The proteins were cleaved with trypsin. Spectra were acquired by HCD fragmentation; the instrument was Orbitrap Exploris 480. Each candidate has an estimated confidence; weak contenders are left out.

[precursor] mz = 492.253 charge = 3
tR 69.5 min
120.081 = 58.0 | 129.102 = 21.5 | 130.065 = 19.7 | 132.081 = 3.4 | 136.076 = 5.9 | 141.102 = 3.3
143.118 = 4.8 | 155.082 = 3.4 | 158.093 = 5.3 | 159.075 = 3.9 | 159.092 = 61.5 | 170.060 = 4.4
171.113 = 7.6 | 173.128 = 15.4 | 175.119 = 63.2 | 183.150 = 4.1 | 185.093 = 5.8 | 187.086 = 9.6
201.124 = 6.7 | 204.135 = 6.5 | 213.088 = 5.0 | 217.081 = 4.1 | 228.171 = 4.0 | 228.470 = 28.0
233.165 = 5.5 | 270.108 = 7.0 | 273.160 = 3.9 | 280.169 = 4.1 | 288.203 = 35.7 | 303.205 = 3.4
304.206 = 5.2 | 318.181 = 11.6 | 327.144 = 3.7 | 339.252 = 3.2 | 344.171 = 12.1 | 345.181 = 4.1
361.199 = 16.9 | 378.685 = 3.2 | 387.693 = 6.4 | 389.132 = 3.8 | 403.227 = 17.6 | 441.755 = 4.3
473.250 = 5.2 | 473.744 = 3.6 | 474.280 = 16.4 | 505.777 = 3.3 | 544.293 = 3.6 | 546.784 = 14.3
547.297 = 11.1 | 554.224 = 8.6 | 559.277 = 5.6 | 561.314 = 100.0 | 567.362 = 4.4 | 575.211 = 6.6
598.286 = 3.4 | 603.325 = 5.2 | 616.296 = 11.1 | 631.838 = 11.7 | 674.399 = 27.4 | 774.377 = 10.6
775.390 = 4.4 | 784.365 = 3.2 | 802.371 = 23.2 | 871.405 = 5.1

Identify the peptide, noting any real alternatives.
DPGIFAWEIRDR [confident]

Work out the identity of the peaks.
175.119 -> y1; 159.092 -> imm. W; 120.081 -> imm. F; 546.784 -> y8^2+; 631.838 -> y10^2+; 318.181 -> int. GIF; 270.108 -> b3; 185.093 -> a2; 158.093 -> y1-NH3; 603.325 -> y9^2+; 473.250 -> y7^2+; 213.088 -> b2; 280.169 -> y4^2+

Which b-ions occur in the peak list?
b2 and b3.

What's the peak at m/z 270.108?
The ion b3 gives the peak at m/z 270.108; it corresponds to the first 3 residues (DPG), charge 1+.